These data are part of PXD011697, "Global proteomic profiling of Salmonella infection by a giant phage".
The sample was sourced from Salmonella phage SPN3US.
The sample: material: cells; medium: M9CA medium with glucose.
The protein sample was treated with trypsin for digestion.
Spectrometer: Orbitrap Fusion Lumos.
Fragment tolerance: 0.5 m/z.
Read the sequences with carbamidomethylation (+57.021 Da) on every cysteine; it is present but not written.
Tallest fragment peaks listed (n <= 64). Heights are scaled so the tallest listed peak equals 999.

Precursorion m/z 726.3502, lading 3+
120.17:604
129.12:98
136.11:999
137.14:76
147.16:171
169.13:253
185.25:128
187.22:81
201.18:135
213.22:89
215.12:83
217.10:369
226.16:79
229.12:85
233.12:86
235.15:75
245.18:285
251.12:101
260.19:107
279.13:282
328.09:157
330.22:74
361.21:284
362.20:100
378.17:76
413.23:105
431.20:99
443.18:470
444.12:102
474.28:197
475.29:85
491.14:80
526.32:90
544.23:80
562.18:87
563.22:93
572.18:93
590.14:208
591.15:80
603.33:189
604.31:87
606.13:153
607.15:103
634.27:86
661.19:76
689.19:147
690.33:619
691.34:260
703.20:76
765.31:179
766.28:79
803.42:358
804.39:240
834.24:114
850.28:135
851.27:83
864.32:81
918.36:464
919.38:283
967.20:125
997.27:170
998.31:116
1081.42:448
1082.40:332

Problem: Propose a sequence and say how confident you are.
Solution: LMYPDDDFVYDLSEITLK
Est. probability: 99%

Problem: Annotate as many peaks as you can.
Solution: 147.16 [y1], 260.19 [y2], 361.21 [y3], 474.28 [y4], 603.33 [y5], 690.33 [y6], 803.42 [y7], 918.36 [y8], 1081.42 [y9], 967.20 [y16++], 245.18 [b2], 850.28 [b7], 997.27 [b8], 129.12 [y1-H2O], 217.10 [a2], 120.17 [immonium F], 136.11 [immonium Y], 362.20 [y3 13C], 475.29 [y4 13C], 604.31 [y5 13C], 691.34 [y6 13C], 804.39 [y7 13C], 851.27 [b7 13C], 919.38 [y8 13C], 998.31 [b8 13C], 1082.40 [y9 13C]

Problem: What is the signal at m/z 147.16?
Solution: The peak at m/z 147.16 belongs to y1, i.e. the last residue (K), charge 1+.